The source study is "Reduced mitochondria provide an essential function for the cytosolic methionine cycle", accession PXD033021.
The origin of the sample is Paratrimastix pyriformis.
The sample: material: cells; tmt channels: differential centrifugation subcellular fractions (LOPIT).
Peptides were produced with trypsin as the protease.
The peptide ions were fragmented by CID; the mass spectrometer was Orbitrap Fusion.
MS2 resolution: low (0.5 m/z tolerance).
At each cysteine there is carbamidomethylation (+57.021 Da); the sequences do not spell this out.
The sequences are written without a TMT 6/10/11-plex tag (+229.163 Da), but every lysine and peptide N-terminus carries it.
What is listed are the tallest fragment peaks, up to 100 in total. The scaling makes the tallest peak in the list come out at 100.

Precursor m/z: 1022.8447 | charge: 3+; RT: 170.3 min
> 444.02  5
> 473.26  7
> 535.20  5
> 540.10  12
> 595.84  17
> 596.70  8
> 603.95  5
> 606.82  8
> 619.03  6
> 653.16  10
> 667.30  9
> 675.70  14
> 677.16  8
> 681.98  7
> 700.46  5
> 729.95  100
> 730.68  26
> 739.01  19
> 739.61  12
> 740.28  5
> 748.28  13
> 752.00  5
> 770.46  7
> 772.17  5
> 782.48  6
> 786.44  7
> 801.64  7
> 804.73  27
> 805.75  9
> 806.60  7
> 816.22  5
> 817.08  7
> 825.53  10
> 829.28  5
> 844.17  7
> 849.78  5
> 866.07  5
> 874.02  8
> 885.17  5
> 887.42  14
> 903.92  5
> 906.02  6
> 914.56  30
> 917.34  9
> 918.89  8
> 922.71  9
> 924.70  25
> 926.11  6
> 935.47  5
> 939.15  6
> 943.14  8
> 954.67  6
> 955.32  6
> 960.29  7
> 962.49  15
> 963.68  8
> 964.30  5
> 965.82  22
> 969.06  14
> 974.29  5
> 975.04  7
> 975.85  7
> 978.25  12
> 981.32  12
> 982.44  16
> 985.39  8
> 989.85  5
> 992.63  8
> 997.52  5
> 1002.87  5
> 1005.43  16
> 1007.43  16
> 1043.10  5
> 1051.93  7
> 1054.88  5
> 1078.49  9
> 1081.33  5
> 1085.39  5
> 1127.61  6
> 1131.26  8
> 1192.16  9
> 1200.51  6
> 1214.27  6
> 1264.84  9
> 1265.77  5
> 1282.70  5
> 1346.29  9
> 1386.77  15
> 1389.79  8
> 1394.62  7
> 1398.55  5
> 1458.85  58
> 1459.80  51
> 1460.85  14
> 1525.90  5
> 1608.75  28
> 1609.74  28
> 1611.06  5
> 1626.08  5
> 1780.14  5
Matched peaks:
653.16  y5
917.34  y7
1458.85  y12
729.95  y12++
786.44  y13++
1078.49  b7
1608.75  b12
804.73  b12++
914.56  b6-NH3
540.10  y4 or b7++
1459.80  y12 isotope
1609.74  b12 isotope
Proposed sequence: M[Oxidation]TQPIDFLCSGLPPEFATYLTYTR [highly likely]
Mods: oxidation on M1 | Calculated mass: 3065.5081 Da | Mass error: +1.4 ppm | Matched intensity: 33% | Bond coverage: 5 of 23 | Source protein: non-specific serine/threonine protein kinase (PAPYR_1119, A0ABQ8UTM3) | Residues: 266-289 | Protein's organism: Paratrimastix pyriformis | Neutral mass: 3065.512 Da | Order not fixed by the main ion series: M1-F7, L8-G11, P13-A17, T18-Y19, L20-R24